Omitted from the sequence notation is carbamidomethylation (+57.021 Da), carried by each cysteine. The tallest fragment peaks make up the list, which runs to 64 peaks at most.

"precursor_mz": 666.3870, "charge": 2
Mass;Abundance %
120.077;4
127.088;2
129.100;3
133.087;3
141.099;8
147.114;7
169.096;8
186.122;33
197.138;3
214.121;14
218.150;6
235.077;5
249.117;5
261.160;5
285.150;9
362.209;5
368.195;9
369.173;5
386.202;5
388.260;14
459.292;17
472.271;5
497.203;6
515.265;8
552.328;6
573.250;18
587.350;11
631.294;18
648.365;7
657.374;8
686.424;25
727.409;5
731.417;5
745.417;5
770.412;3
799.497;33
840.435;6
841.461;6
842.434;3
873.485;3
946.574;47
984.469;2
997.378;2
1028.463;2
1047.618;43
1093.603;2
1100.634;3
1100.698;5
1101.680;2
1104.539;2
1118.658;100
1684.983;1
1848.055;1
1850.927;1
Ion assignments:
m/z 147.114: y1
m/z 218.150: y2
m/z 388.260: y4
m/z 459.292: y5
m/z 587.350: y6
m/z 686.424: y7
m/z 799.497: y8
m/z 946.574: y9
m/z 1047.618: y10
m/z 1118.658: y11
m/z 214.121: b2
m/z 285.150: b3
m/z 386.202: b4
m/z 745.417: b7
m/z 873.485: b8
m/z 1100.634: y11-H2O
m/z 368.195: b4-H2O
m/z 369.173: b4-NH3
m/z 515.265: b5-H2O
m/z 727.409: b7-H2O
m/z 186.122: a2
m/z 657.374: precursor-H2O^2
m/z 261.160: int(FL)
m/z 362.209: int(TFL)
Call: NVATFLVQAGLAK
Estimated confidence: 50%
Close rivals: NVATFLVQAGIAK - 50%
The I/L forms fit the peaks equally well.

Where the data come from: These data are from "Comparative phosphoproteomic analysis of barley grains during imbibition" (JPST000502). Recorded for this sample: organism: Hordeum vulgare; strain: Golden Promise; material: embryo; extract: phosphopeptide enrichment (HAMMOC, titania). Proteins were proteolysed with trypsin. What were the spectra measured on? TripleTOF 5600.